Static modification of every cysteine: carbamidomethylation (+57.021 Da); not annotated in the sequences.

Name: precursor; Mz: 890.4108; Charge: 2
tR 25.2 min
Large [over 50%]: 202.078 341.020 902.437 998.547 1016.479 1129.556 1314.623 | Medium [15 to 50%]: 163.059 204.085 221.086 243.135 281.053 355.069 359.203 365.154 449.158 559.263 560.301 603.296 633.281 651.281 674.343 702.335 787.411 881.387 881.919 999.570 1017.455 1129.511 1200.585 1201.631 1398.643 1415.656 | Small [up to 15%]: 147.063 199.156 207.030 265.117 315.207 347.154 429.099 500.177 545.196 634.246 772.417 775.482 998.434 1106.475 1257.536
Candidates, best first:
1. SNYTNALNDLDAESPR - 0.90
Modifications: none; Theoretical neutral mass: 1778.8071 Da; Mass error: -0.0 ppm; Bonds covered: 7 of 15
Fragment assignments: [(1016.479, "y9"), (1129.556, "y10"), (902.437, "y8"), (1314.623, "y12"), (651.281, "b6"), (1200.585, "y11"), (1415.656, "y13"), (359.203, "y3"), (1398.643, "y13-NH3"), (634.246, "b6-NH3"), (998.434, "y9-H2O")]

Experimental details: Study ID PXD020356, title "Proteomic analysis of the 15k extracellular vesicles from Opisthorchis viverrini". Biological source: Opisthorchis viverrini. Sample details: material: extracellular vesicles pelleting at 15,000 g (microvesicles); extract: EV cargo (luminal) proteins. The protein sample was treated with trypsin for digestion. MS used: TripleTOF 6600.